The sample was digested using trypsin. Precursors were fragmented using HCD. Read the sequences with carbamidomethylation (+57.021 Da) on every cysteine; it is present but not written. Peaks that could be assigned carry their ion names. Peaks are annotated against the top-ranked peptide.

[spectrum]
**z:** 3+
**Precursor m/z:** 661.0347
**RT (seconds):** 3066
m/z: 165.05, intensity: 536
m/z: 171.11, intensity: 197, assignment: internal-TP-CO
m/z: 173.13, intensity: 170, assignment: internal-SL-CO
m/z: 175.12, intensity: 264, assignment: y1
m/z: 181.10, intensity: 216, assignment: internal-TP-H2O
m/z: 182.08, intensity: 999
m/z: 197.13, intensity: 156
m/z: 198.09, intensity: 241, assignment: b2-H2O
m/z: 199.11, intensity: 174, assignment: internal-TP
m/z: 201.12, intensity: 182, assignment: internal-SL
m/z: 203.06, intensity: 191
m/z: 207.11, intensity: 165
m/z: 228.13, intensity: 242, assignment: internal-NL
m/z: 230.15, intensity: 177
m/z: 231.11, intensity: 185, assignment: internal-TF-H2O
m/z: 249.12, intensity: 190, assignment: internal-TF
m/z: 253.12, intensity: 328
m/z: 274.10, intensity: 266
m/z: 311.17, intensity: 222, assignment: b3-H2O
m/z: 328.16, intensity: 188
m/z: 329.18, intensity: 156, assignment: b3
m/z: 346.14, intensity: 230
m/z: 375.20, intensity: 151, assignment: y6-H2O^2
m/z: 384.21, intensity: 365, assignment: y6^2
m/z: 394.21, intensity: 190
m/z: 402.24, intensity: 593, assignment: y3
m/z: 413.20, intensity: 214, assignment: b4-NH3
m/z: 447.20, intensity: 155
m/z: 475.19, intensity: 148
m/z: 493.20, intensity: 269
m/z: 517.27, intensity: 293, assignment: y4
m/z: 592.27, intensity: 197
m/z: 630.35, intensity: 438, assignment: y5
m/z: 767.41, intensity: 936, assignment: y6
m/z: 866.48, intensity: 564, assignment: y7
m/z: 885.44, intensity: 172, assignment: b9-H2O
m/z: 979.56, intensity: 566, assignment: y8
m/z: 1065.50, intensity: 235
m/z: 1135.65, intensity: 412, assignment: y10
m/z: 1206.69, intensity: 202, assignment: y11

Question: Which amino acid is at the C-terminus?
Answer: Residue: arginine (R).

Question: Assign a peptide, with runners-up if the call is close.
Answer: QSLTPTFAGVLVHIDNLR
ID confidence: high

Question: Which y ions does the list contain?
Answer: y1, y3, y4, y5, y6, y7, y8, y10 and y11.

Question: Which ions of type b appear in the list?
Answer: b3.

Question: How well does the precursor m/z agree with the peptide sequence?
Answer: m/z (calc) = 661.0337; error = +1.5 ppm.